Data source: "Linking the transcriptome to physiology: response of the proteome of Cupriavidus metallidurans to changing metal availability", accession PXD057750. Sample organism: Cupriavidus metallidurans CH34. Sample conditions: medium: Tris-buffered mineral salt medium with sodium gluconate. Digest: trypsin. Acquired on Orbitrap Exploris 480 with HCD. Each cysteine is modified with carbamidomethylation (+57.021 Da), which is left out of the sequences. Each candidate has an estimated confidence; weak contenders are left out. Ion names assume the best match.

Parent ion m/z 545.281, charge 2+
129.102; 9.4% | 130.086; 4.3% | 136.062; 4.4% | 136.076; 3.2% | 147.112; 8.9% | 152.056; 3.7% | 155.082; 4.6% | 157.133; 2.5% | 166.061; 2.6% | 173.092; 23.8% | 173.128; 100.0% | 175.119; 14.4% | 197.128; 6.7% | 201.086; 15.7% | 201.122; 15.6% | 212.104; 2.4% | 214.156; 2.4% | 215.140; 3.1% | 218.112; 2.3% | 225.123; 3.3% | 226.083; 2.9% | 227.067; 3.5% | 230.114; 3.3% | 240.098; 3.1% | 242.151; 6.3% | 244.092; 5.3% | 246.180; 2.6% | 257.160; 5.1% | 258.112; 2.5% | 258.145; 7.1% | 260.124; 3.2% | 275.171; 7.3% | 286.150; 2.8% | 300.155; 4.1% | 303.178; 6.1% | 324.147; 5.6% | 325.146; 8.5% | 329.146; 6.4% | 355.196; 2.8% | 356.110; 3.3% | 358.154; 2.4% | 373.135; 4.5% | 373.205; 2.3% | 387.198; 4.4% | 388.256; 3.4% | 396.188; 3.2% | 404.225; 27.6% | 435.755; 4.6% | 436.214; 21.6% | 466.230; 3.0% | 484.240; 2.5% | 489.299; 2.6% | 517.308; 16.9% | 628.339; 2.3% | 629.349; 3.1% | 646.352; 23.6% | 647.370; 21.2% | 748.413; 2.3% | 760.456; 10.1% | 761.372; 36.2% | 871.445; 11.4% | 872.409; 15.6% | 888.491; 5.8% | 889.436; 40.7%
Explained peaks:
m/z 175.119: y1 +R
m/z 303.178: y2 +Q
m/z 404.225: y3 +T
m/z 517.308: y4 +I
m/z 646.352: y5 +E
m/z 761.372: y6 +D
m/z 889.436: y7 +Q
m/z 201.122: b2 +SI
m/z 286.150: y2-17
m/z 387.198: y3-17
m/z 628.339: y5-18
m/z 872.409: y7-17
m/z 436.214: y7-18^2
m/z 173.128: a2
m/z 197.128: internal-IT-18
m/z 212.104: internal-TQ-18
m/z 214.156: internal-IQ-28
m/z 215.140: internal-IT
m/z 230.114: internal-TQ
m/z 242.151: internal-IQ
m/z 244.092: internal-QD
m/z 373.135: internal-QDE
Sequence: SIQDEITQR
Match confidence: high
Other possibilities: none
Modifications: none
Chemical formula: C44H76N14O18
Calculated mass: 1088.5462 Da
Matched intensity: 61%
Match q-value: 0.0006
Taxon: Cupriavidus metallidurans
Order not fixed by the main ion series: S1-I2